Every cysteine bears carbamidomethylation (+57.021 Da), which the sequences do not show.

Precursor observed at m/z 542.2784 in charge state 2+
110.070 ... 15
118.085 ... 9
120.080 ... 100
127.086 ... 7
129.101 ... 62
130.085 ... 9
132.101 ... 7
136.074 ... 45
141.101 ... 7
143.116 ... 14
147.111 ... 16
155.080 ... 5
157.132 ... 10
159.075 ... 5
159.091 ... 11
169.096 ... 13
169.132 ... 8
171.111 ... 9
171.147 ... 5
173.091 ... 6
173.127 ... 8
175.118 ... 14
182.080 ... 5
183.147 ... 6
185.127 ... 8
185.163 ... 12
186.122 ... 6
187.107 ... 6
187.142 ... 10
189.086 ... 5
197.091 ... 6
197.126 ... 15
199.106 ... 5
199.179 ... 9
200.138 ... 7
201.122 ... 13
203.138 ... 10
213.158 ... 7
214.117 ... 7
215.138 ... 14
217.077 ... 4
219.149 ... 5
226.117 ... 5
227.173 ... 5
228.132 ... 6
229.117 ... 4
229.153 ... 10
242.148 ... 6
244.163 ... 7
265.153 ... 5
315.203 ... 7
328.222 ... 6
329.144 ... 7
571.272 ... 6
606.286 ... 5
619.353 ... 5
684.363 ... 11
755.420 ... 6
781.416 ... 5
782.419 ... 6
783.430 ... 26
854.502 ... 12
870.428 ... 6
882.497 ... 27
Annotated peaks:
118.085 → y1 +V
265.153 → y2 +F
870.428 → y7
214.117 → b2 +VN
329.144 → b3 +D
197.091 → b2-NH3
186.122 → a2
120.080 → F immonium
Candidates:
* VNDTKFNFV - 0.40
Neutral mass: 1082.542 Da

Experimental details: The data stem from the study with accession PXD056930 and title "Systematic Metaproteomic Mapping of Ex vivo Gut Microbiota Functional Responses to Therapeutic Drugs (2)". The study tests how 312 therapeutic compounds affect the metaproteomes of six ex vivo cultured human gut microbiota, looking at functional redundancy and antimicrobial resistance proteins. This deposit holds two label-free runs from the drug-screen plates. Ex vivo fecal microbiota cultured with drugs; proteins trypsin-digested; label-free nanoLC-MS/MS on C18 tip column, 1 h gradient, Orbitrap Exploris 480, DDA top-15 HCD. Recorded for this sample: organism: human gut metagenome; material: feces (ex vivo cultured gut microbiota). Digestion enzyme: trypsin. The mass spectrometer used was Orbitrap Exploris 480, with HCD as the fragmentation method.